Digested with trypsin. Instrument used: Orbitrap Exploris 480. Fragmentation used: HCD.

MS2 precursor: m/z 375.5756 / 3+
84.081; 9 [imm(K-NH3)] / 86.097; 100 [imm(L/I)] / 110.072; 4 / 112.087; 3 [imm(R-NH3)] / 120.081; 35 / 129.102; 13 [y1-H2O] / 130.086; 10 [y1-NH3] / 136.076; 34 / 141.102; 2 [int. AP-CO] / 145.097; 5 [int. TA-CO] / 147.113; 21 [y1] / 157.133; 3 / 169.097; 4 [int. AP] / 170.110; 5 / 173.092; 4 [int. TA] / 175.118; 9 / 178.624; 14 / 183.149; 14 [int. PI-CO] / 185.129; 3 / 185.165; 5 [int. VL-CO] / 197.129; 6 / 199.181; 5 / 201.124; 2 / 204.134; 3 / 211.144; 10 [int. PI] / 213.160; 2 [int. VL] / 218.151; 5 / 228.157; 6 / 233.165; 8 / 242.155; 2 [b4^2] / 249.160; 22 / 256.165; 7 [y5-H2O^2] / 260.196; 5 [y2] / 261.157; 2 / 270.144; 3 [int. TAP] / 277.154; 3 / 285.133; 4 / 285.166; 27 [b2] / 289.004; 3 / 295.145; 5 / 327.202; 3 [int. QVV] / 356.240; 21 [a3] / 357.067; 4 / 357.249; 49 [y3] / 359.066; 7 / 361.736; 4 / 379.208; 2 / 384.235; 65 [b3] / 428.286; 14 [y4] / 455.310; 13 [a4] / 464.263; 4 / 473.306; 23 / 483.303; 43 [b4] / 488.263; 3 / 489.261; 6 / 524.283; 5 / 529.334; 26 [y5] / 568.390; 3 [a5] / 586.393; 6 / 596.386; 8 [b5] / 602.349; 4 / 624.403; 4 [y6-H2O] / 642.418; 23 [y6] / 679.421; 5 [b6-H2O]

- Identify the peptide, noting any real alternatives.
  1. RQVVLTAPIK - 99%

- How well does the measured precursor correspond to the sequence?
  Taking 375.5765 as the calculated m/z, the error equals -2.4 ppm.